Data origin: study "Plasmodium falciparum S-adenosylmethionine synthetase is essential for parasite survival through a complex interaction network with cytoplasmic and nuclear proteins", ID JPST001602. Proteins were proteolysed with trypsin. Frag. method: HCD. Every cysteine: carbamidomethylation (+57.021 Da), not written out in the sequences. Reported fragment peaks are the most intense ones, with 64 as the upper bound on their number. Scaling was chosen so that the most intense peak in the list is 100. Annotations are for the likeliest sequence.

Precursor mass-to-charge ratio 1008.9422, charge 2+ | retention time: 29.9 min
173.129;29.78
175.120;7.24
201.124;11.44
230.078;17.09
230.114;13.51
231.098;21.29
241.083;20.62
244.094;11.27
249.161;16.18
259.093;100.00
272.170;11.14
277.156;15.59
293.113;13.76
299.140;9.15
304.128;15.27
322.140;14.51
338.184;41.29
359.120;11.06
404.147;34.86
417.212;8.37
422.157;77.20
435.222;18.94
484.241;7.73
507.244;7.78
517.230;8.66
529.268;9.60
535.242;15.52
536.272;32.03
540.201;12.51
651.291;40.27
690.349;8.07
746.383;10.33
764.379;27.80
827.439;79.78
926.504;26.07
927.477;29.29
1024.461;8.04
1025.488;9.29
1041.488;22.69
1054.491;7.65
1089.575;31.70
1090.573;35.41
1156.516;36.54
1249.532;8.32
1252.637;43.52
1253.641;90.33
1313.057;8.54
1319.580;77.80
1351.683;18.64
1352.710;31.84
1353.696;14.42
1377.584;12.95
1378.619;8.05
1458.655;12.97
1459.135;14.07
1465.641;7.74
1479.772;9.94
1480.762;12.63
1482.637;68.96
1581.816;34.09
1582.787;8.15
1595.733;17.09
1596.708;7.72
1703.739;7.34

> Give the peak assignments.
230.078 [internal-DN], 231.098 [a2], 241.083 [b2-H2O], 249.161 [internal-YL-CO], 259.093 [b2], 277.156 [internal-YL], 293.113 [internal-EY], 404.147 [b3-H2O], 417.212 [y4-H2O], 422.157 [b3], 435.222 [y4], 507.244 [a4], 517.230 [b4-H2O], 535.242 [b4], 536.272 [y5], 651.291 [y6], 764.379 [y7], 1024.461 [y9-NH3], 1041.488 [y9], 1156.516 [y10], 1319.580 [y11], 1482.637 [y12], 1595.733 [y13]

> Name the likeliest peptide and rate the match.
EEYLYYDNYLDTSSNK
Est. probability: 99%
Further peaks fit a co-eluting peptide: YGTITQVYYVPATAQSPR, charge 2, m/z 1008.02; its peaks: 175.120 [y1], 272.170 [y2], 322.140 [b3], 827.439 [y8], 926.504 [y9], 1089.575 [y10], 1252.637 [y11], 1479.772 [y13]